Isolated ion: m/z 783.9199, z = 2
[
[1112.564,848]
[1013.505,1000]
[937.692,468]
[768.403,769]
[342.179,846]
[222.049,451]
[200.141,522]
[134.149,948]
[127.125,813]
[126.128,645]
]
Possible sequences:
#1 QVNIVGTSPPSQPSR [highly likely]
Calculated mass: 1565.8162 Da; Precursor mass error: +5.8 ppm; Explained intensity: 55%; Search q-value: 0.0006; Protein: Protein sidekick-2 (Sdk2, Q6V4S5); Taxon: Mus musculus; Observed mass: 1565.825 Da; Residues whose order the peaks leave open: Q1-N3, G6-S8, P9-R15
Peak labels: {"a2": 200.14, "b3": 342.18, "y7": 768.40, "y10": 1013.51, "y11": 1112.56}

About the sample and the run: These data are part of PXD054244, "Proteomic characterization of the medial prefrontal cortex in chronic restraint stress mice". The sample was sourced from Mus musculus. Conditions of this sample: material: medial prefrontal cortex. Proteolysis was carried out with trypsin. The instrument used was Orbitrap Fusion Lumos.